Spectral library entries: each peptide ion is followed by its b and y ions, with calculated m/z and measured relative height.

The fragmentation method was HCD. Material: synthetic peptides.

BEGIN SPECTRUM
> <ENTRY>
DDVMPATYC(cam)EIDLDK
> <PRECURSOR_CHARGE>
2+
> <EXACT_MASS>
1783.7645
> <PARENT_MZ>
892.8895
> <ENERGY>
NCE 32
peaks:
(147.113 17) y1
(231.061 41) b2
(262.140 9) y2
(330.130 100) b3
(375.224 3) y3
(461.170 5) b4
(490.251 9) y4
(528.239 2) y8++
(558.223 3) b5
(578.763 2) y9++
(603.335 4) y5
(662.808 11) y11++
(728.328 4) y12++
(732.377 6) y6
(835.376 6) y14++
(892.408 7) y7
(1055.471 5) y8
(1156.519 10) y9
(1227.556 3) y10
(1295.528 1) b11
(1324.609 24) y11
END SPECTRUM

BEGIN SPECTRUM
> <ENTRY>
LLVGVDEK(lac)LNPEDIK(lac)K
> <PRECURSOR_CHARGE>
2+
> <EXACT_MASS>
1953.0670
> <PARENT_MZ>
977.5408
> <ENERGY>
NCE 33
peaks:
(147.113 17) y1
(227.175 82) b2
(347.229 58) y2
(383.265 20) b4
(460.313 18) y3
(575.340 24) y4
(801.435 100) y6
(915.478 46) y7
(1028.562 28) y8
(1228.678 12) y9
(1357.721 19) y10
(1472.748 23) y11
(1571.816 7) y12
(1628.838 17) y13
END SPECTRUM

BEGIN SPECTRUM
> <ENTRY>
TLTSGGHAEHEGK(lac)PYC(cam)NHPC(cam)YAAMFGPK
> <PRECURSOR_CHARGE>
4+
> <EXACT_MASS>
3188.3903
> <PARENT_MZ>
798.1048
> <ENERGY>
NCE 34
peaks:
(147.113 9) y1
(215.139 100) b2
(244.166 45) y2
(301.187 54) y3
(316.187 14) b3
(448.255 39) y4
(560.755 2) b11++
(579.296 17) y5
(650.333 16) y6
(689.323 6) b13++
(721.370 17) y7
(769.329 2) b20+++
(854.400 9) b9
(884.433 23) y8
(906.886 5) y15++
(929.734 12) y24+++
(991.459 3) b10
(1035.455 11) y17++
(1120.502 4) b11
(1177.523 5) b12
(1377.639 7) b13
END SPECTRUM

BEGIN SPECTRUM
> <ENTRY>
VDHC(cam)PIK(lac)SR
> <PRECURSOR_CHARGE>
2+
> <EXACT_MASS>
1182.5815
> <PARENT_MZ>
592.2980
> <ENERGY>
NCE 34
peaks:
(175.119 4) y1
(215.103 1) b2
(262.151 4) y2
(336.706 1) y5++
(352.162 24) b3
(416.721 1) y6++
(462.267 4) y3
(575.351 3) y4
(672.404 100) y5
(1009.477 1) b8
END SPECTRUM

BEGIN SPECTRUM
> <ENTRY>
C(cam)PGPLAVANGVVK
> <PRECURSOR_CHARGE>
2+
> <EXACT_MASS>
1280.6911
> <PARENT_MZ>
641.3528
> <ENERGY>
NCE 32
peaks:
(147.113 100) y1
(246.181 22) y2
(258.091 14) b2
(315.112 34) b3
(379.232 2) y8++
(402.271 5) y4
(412.165 3) b4
(484.300 7) y10++
(512.811 1) y11++
(516.314 6) y5
(525.249 9) b5
(561.338 8) y12++
(587.351 16) y6
(686.420 16) y7
(757.457 25) y8
(870.541 4) y9
(880.435 1) b9
(937.456 4) b10
(967.594 11) y10
(1024.615 8) y11
(1036.524 6) b11
(1121.668 1) y12
END SPECTRUM

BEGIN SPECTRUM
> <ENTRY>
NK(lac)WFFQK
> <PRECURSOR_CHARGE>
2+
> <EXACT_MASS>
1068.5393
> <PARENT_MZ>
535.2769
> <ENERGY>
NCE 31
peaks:
(147.113 51) y1
(275.171 29) y2
(285.158 1) y4++
(315.166 100) b2
(378.197 1) y5++
(398.195 2) b5++
(422.240 58) y3
(501.246 24) b3
(569.308 49) y4
(648.314 10) b4
(755.388 85) y5
(795.382 2) b5
(923.441 1) b6
(955.504 10) y6
END SPECTRUM

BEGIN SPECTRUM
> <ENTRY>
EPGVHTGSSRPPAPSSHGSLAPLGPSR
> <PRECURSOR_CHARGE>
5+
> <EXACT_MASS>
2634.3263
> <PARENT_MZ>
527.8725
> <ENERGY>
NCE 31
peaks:
(175.119 16) y1
(180.106 15) y3++
(208.616 9) y4++
(227.103 4) b2
(262.151 5) y2
(265.158 1) y5++
(313.685 37) y6++
(339.664 1) b7++
(349.203 5) y7++
(359.204 23) y3
(369.184 2) b11+++
(416.225 100) y4
(477.772 1) y10++
(486.576 2) b15+++
(520.251 1) b5
(529.309 38) y5
(546.301 1) y11++
(553.273 7) b11++
(561.273 2) b17+++
(580.280 2) b18+++
(589.817 2) y12++
(609.291 1) b19+++
(624.334 14) y19+++
(626.362 59) y6
(633.333 1) y13++
(637.318 2) b13++
(646.985 2) b20+++
(653.345 9) y20+++
(670.664 6) b21+++
(672.352 5) y21+++
(678.321 3) b7
(681.860 1) y14++
(697.399 12) y7
(706.035 8) y22+++
(717.378 1) y15++
(729.360 1) b15++
(772.876 1) b16++
(810.483 3) y8
(841.406 1) b17++
(897.515 1) y9
(954.537 2) y10
(1008.024 1) y21++
END SPECTRUM

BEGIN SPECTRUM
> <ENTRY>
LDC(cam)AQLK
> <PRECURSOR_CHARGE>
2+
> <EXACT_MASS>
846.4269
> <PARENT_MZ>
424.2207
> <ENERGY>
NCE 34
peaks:
(147.113 41) y1
(229.118 19) b2
(230.150 2) y4++
(260.197 44) y2
(310.165 3) y5++
(367.679 1) y6++
(388.255 16) y3
(389.149 5) b3
(459.293 33) y4
(460.186 2) b4
(588.245 9) b5
(619.323 69) y5
(734.350 100) y6
END SPECTRUM

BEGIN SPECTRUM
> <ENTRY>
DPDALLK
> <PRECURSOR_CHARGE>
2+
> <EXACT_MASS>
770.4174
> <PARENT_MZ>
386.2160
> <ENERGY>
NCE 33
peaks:
(147.113 100) y1
(213.087 27) b2
(260.197 51) y2
(328.114 15) b3
(328.703 29) y6++
(373.281 12) y3
(399.151 13) b4
(444.318 22) y4
(512.235 3) b5
(559.345 48) y5
(625.319 3) b6
(656.398 6) y6
END SPECTRUM

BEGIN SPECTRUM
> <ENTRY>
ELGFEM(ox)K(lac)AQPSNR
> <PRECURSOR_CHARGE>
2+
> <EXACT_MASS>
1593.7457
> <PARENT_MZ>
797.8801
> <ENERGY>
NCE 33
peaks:
(175.119 15) y1
(243.134 4) b2
(289.162 4) y2
(300.155 5) b3
(376.194 5) y3
(447.224 1) b4
(473.247 100) y4
(510.251 2) y8++
(576.266 1) b5
(601.305 24) y5
(672.342 33) y6
(723.302 1) b6
(733.359 10) y12++
(872.458 22) y7
(923.418 1) b7
(994.455 2) b8
(1019.494 12) y8
(1122.514 1) b9
(1148.536 11) y9
(1295.605 2) y10
(1352.626 7) y11
END SPECTRUM

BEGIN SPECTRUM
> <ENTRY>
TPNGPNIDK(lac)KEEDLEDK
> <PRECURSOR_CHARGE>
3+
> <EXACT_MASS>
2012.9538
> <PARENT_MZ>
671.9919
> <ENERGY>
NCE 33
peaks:
(147.113 48) y1
(199.108 36) b2
(262.140 100) y2
(313.151 4) b3
(370.172 11) b4
(391.182 26) y3
(503.240 9) y8++
(504.266 44) y4
(569.299 2) b10++
(581.268 10) b6
(603.298 73) y9++
(619.293 24) y5
(660.812 19) y10++
(694.352 9) b7
(698.341 4) b12++
(717.354 11) y11++
(748.336 27) y6
(755.855 7) b13++
(774.375 12) y12++
(809.379 25) b8
(812.397 4) b14++
(822.902 47) y13++
(851.413 62) y14++
(877.379 70) y7
(908.434 55) y15++
(956.960 9) y16++
(1005.474 37) y8
(1009.495 7) b9
(1205.590 22) y9
(1320.617 27) y10
(1433.701 8) y11
(1547.744 4) y12
END SPECTRUM